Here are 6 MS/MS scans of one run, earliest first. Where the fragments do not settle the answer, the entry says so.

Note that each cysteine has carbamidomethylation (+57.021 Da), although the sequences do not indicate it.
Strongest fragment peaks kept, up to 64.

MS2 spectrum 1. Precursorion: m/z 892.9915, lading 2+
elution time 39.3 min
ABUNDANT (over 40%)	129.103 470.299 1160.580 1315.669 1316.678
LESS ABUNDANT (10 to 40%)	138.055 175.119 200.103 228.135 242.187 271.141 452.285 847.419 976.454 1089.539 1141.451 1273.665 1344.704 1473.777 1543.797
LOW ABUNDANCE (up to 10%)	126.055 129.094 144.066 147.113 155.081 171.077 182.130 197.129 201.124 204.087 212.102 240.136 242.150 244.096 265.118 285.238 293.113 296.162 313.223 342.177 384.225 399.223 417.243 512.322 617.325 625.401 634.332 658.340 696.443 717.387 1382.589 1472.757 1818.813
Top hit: LKAQALAIETEAELER (secure)
Chemical formula: C77H133N21O27 | Calculated mass: 1783.9680 Da | Taxon: Mus musculus | Measured neutral mass: 1783.968 Da
Explained peaks:
* 175.119 = y(1)
* 242.187 = b(2)
* 271.141 = internal AQA
* 313.223 = b(3)
* 384.225 = internal AQAL
* 417.243 = y(3)
* 512.322 = b(5)
* 617.325 = y(5)
* 625.401 = b(6)
* 696.443 = b(7)
* 847.419 = y(7)
* 976.454 = y(8)
* 1089.539 = y(9)
* 1160.580 = y(10)
* 1273.665 = y(11)
* 1344.704 = y(12)
* 1472.757 = y(13)
* 1543.797 = y(14)

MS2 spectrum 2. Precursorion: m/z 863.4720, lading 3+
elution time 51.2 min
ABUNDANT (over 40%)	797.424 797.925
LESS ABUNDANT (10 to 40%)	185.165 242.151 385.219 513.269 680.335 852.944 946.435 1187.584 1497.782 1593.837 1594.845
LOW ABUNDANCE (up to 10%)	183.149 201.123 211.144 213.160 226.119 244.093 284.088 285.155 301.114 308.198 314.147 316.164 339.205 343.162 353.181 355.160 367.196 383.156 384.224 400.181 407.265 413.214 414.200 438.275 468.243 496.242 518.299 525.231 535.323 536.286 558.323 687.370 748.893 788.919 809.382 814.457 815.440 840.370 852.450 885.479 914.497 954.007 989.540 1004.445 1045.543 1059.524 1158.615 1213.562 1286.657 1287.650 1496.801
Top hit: VLGNEVAALQPPLVQLHEGSPYTR (secure)
Chemical formula: C116H186N32O35 | Calculated mass: 2587.3758 Da | Taxon: Mus musculus | Measured neutral mass: 2587.394 Da
Explained peaks:
* 183.149 = internal PL-CO
* 185.165 = a(2)
* 211.144 = internal PL
* 213.160 = b(2)
* 226.119 = internal QP
* 242.151 = internal LQ
* 244.093 = internal NE
* 285.155 = internal LGN
* 301.114 = internal GNE
* 308.198 = internal PPL
* 339.205 = internal LQP
* 343.162 = internal NEV
* 367.196 = b(4)-NH3
* 384.224 = b(4)
* 400.181 = internal GNEV
* 407.265 = internal PPLV
* 414.200 = internal LGNE
* 438.275 = internal PLVQ
* 496.242 = b(5)-NH3
* 513.269 = b(5)
* 535.323 = internal PPLVQ
* 536.286 = y(4)
* 680.335 = y(6)
* 748.893 = y(13)++
* 788.919 = y(14)-NH3++
* 797.424 = y(14)++
* 797.925 = y(14)++ isotope
* 809.382 = y(7)
* 852.450 = y(15)-H2O++
* 852.944 = y(15)-NH3++
* 946.435 = y(8)
* 1059.524 = y(9)
* 1187.584 = y(10)
* 1286.657 = y(11)
* 1287.650 = y(11) isotope
* 1496.801 = y(13)
* 1593.837 = y(14)
* 1594.845 = y(14) isotope

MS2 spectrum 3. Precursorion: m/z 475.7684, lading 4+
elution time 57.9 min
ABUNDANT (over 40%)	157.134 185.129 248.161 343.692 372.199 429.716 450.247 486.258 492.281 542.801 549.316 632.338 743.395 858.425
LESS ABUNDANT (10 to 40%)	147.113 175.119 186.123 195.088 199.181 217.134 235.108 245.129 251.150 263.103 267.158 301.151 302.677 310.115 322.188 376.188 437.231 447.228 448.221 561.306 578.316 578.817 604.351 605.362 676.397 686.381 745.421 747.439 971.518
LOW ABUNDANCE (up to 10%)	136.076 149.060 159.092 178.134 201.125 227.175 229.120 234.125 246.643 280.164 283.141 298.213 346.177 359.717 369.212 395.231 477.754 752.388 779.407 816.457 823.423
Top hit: GKDFLALALLDGHVQFR (secure)
Chemical formula: C88H138N24O23 | Calculated mass: 1899.0367 Da | Taxon: Mus musculus | Measured neutral mass: 1899.044 Da
Explained peaks:
* 157.134 = internal LA-CO
* 175.119 = y(1)
* 185.129 = internal LA
* 186.123 = b(2)
* 195.088 = internal GH
* 199.181 = internal LL-CO
* 201.125 = internal LD-CO
* 227.175 = internal LL
* 229.120 = internal LD
* 235.108 = internal DF-CO
* 263.103 = internal DF
* 283.141 = b(3)-H2O
* 298.213 = internal LAL
* 301.151 = b(3)
* 310.115 = internal DGH
* 322.188 = y(2)
* 343.692 = y(5)++
* 372.199 = y(6)++
* 376.188 = internal DFL
* 429.716 = y(7)++
* 447.228 = internal DFLA
* 448.221 = b(4)
* 450.247 = y(3)
* 486.258 = y(8)++
* 542.801 = y(9)++
* 549.316 = y(4)
* 561.306 = b(5)
* 578.316 = y(10)++
* 578.817 = y(10)++ isotope
* 604.351 = a(6)
* 632.338 = b(6)
* 686.381 = y(5)
* 743.395 = y(6)
* 745.421 = b(7)
* 816.457 = b(8)
* 858.425 = y(7)
* 971.518 = y(8)

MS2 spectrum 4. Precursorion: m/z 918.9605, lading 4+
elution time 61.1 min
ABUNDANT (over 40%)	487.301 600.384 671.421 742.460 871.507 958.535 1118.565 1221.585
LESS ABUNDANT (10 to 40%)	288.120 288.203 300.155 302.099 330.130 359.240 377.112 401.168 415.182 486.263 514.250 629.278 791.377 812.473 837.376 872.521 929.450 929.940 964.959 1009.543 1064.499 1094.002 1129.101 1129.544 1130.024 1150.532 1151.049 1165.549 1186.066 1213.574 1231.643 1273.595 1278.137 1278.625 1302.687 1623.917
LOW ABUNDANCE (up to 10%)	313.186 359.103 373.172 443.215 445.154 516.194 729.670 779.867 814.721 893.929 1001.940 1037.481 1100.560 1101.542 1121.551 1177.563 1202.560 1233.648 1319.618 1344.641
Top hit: LADDVDLEQVANETHGHVGADLAALCSEAALQAIR (secure)
Chemical formula: C154H250N46O56S | Calculated mass: 3671.7850 Da | Taxon: Mus musculus | Measured neutral mass: 3671.813 Da
Explained peaks:
* 288.120 = internal SEA
* 288.203 = y(2)
* 300.155 = b(3)
* 302.099 = internal ADD
* 313.186 = internal ALQ
* 330.130 = internal DDV
* 359.103 = internal CSE-H2O
* 359.240 = y(3)
* 377.112 = internal CSE
* 401.168 = internal ADDV
* 415.182 = b(4)
* 443.215 = internal DVDL
* 445.154 = internal DDVD
* 487.301 = y(4)
* 514.250 = b(5)
* 600.384 = y(5)
* 629.278 = b(6)
* 671.421 = y(6)
* 729.670 = b(21)+++
* 742.460 = y(7)
* 814.721 = b(24)+++
* 871.507 = y(8)
* 958.535 = y(9)
* 1094.002 = b(21)++
* 1100.560 = y(10)-H2O
* 1101.542 = y(10)-NH3
* 1118.565 = y(10)
* 1150.532 = b(22)++
* 1177.563 = b(23)-NH3++
* 1186.066 = b(23)++
* 1221.585 = b(24)++
* 1231.643 = y(11)
* 1278.137 = b(25)++
* 1302.687 = y(12)

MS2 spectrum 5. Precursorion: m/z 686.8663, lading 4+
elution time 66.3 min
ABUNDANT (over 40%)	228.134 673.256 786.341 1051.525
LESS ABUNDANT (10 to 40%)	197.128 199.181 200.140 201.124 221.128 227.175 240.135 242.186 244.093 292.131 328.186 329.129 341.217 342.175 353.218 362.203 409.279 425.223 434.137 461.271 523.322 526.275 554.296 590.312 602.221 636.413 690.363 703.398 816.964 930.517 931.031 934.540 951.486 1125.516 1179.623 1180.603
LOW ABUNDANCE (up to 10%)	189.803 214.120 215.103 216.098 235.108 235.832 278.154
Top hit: SGECPAALVGGINLLLKPNTSVQFMK (probable)
Chemical formula: C121H202N32O36S2 | Calculated mass: 2743.4401 Da | Taxon: Mus musculus | Measured neutral mass: 2743.436 Da
Explained peaks:
* 199.181 = internal LL-CO
* 200.140 = internal IN-CO
* 214.120 = internal VGG
* 216.098 = internal NT
* 227.175 = internal LL
* 228.134 = internal IN
* 240.135 = internal PAA
* 242.186 = internal LK
* 278.154 = y(2)
* 329.129 = internal CPA
* 341.217 = internal INL
* 342.175 = internal GGIN
* 353.218 = internal PAAL
* 425.223 = y(3)
* 434.137 = b(4)
* 526.275 = y(9)++
* 590.312 = y(10)++
* 602.221 = b(6)
* 673.256 = b(7)
* 703.398 = y(12)++
* 786.341 = b(8)
* 816.964 = y(14)++
* 930.517 = y(17)++
* 1051.525 = y(9)
* 1179.623 = y(10)

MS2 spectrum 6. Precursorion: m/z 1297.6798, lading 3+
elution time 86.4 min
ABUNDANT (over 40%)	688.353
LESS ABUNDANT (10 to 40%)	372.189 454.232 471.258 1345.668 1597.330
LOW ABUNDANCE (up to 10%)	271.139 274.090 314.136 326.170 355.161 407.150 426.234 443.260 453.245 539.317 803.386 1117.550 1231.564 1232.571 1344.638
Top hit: SLGNVIDPLDVIHGVSLQGLYDQLLNSNLDPSEVEK (uncertain)
Measured neutral mass: 3890.018 Da
Explained peaks:
* 271.139 = internal GNV
* 314.136 = internal PSE
* 326.170 = internal IDP
* 355.161 = b(4)-NH3
* 372.189 = b(4)
* 443.260 = a(5)
* 453.245 = b(5)-H2O
* 454.232 = b(5)-NH3
* 471.258 = b(5)
* 688.353 = y(6)
* 803.386 = y(7)
* 1117.550 = y(10)
* 1231.564 = y(11)
* 1232.571 = y(11) isotope
* 1344.638 = y(12)

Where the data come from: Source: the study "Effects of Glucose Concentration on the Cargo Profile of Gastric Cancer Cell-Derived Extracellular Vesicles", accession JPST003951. The sample under study is from Mus musculus. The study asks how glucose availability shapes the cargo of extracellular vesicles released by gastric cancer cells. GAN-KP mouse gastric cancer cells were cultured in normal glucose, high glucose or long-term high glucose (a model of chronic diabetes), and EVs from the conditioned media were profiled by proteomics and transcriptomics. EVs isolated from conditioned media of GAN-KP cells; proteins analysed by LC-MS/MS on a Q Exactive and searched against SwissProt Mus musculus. The proteins had been digested by trypsin. Data were collected on Q Exactive.